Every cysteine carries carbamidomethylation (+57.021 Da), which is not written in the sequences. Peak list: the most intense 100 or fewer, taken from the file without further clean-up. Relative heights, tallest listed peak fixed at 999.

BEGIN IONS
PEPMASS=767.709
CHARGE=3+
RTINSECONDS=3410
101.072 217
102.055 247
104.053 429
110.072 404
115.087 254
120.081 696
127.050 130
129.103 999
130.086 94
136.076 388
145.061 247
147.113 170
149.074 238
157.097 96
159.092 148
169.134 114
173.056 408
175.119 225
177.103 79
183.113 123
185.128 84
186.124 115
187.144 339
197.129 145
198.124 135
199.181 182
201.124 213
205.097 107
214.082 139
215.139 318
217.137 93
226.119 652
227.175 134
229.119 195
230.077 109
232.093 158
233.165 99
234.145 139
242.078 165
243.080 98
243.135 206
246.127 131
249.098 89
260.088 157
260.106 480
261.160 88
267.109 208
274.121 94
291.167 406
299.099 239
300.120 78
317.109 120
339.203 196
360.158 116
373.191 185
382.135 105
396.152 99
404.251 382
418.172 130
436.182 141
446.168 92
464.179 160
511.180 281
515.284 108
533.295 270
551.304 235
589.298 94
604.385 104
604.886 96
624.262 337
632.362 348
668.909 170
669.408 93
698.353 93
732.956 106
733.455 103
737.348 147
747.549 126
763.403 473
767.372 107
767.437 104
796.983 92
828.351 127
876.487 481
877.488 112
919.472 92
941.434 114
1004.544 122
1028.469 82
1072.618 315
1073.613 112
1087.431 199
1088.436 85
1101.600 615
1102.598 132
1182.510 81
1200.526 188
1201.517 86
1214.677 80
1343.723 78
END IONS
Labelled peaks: 147.113: y1 +K, 234.145: y2 +S, 291.167: y3 +G, 404.251: y4 +I, 533.295: y5 +E, 632.362: y6 +V, 763.403: y7 +M, 876.487: y8 +L, 1004.544: y9 +Q, 1101.600: y10 +P, 551.304: y10^2, 1214.677: y11 +L, 1343.723: y12 +E, 919.472: y16^2, 173.056: b2 +DG, 260.088: b3 +S, 317.109: b4 +G, 464.179: b5 +F, 1087.431: b10, 1200.526: b11 +L, 129.103: y1-H2O, 130.086: y1-NH3, 515.284: y5-H2O, 242.078: b3-H2O, 299.099: b4-H2O, 446.168: b5-H2O, 1182.510: b11-H2O, 145.061: a2, 232.093: a3, 436.182: a5, 177.103: GF-CO internal, 198.124: PQ-CO internal, 201.124: ID-CO internal, 205.097: GF internal, 215.139: EL-CO internal, 226.119: PQ internal, 229.119: ID internal, 233.165: FI-CO internal, 243.135: EL internal, 249.098: EH-H2O internal, 261.160: FI internal, 267.109: EH internal, 339.203: LPQ internal, 360.158: MVE internal, 373.191: QLM internal, 382.135: DEH internal, 396.152: EHE internal, 511.180: DEHE internal, 698.353: PQLMVE internal, 101.072: Q immonium, 102.055: E immonium, 104.053: M immonium, 110.072: H immonium, 120.081: F immonium, 877.488: y8 13C, 1088.436: b10 13C, 1102.598: y10 13C
Best hit: DGSGFIDEHELPQLMVEIGSK [very strong]
Elemental formula: C100H157N25O35S
Theoretical neutral mass: 2300.0995 Da
Share of listed intensity explained: 67%
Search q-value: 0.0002
Residues whose order the peaks leave open: D1-G2, I6-H9

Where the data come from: Source organism: Macrostomum lignano. The sample: strain: DV1; material: tail tissue; extract: deglycosylated. Digestion: trypsin. The spectra come from Q Exactive, and fragmentation was by HCD.